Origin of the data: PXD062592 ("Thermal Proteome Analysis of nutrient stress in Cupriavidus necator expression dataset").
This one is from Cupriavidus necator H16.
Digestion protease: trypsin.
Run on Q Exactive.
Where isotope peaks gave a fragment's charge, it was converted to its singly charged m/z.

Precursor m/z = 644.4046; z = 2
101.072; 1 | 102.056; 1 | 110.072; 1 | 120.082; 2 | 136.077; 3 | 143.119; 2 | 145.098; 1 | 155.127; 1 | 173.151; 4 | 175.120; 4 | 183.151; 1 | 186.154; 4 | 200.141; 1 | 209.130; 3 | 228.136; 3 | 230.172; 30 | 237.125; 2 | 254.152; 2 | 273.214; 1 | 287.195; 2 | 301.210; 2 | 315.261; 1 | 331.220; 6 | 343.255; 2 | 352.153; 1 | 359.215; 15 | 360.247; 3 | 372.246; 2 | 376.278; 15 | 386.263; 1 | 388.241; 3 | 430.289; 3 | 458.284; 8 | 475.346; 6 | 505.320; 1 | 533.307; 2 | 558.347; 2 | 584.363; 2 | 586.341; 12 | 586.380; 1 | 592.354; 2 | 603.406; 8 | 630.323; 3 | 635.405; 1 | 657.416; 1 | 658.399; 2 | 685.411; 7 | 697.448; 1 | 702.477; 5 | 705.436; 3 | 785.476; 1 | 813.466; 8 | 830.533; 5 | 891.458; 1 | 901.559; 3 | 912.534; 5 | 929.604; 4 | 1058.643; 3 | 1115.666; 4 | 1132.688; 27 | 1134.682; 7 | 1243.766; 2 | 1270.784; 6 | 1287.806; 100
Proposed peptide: (tmt)-EVQVQVK(tmt) (confidence 99%)
PTMs: a TMT 6/10/11-plex tag on the N-terminus and a TMT 6/10/11-plex tag on K7
Elemental formula: C52[13C]8H104N12[15N]2O16
Precursor mass error: -1.3 ppm
Cleavages seen: 6 of 6
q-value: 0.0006
Species: Cupriavidus necator
Neutral mass: 1286.795 Da
Residues the ladder does not order: none
Peak labels:
Imm-Q 101.072
Imm-E 102.056
tag ion 230.172
a1 331.220
b1 359.215
y1 376.278
a2 430.289
b2 458.284
y2 475.346
a3 558.347
b3 586.341
y3-NH3 586.380
y3 603.406
prec-H2O++ 635.405
a4 657.416
b4 685.411
y4 702.477
a5 785.476
b5 813.466
y5 830.533
b6 912.534
y6 929.604
prec 1287.806